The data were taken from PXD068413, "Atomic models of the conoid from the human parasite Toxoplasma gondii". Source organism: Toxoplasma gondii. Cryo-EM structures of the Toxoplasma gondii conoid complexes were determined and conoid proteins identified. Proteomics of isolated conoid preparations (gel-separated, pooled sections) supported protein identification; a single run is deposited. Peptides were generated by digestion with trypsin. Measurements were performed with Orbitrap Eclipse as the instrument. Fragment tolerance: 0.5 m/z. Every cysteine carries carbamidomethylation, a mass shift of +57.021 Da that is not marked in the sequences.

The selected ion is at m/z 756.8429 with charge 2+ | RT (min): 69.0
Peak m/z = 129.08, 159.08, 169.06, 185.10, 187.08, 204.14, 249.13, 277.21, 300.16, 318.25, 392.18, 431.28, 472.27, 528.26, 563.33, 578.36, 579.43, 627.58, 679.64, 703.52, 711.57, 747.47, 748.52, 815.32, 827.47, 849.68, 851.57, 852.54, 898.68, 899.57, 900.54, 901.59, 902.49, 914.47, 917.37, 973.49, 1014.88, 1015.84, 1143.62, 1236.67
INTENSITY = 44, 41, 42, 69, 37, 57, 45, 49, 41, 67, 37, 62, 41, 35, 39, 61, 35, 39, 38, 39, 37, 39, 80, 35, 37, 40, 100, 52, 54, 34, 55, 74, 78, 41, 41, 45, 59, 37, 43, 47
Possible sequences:
1) M(+15.99)EDGNVSWFLNGK, probability 99%
Mods: oxidation on M1 | Elemental formula: C66H97N17O22S | Monoisotopic mass: 1511.6715 Da | Precursor error: -0.2 ppm | Explained intensity: 36% | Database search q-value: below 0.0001 | From protein: Acetyl-coenzyme A synthetase (TGME49_266640, A0A125YT21) | Taxon: Toxoplasma gondii | Observed mass: 1511.671 Da | Residues whose order the peaks leave open: M1-E2, G4-N5, S7-W8, G12-K13
Fragment annotation: {"159.08": "imm. W", "204.14": "y2", "249.13": "a2", "277.21": "b2", "318.25": "y3", "392.18": "b3", "431.28": "y4", "563.33": "b5", "578.36": "y5", "851.57": "y7", "852.54": "y7+i", "917.37": "b8-18", "1236.67": "y11"}